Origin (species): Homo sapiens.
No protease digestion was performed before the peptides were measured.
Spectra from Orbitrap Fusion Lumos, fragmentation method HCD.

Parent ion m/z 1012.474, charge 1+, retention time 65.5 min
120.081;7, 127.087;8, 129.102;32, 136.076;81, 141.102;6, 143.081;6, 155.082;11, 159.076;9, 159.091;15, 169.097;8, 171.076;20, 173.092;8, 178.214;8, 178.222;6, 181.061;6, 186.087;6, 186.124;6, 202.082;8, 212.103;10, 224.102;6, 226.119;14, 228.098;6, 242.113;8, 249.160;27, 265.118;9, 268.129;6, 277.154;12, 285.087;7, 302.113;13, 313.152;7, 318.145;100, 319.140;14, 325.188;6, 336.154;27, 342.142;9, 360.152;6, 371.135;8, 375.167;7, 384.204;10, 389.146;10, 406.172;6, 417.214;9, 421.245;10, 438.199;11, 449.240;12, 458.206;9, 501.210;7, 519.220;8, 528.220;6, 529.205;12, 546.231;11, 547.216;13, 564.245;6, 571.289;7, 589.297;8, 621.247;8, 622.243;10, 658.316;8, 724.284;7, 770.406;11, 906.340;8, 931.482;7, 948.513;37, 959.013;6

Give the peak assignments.
319.14 = y2 | 406.17 = y3 | 564.25 = y5 | 173.09 = b2 | 336.15 = b3 | 449.24 = b4 | 546.23 = y5-H2O | 547.22 = y5-NH3 | 589.30 = b6-H2O | 421.25 = a4 | 360.15 = GTSN internal | 136.08 = imm. Y | 159.09 = imm. W

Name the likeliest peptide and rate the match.
ATYIGTSNW
Reliability: 0.99
Also possible: none

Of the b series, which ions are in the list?
b2, b3 and b4.

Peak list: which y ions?
y2, y3 and y5.

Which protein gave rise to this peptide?
5'-3' exonuclease PLD3 (PLD3, Q8IV08), residues 425 to 433.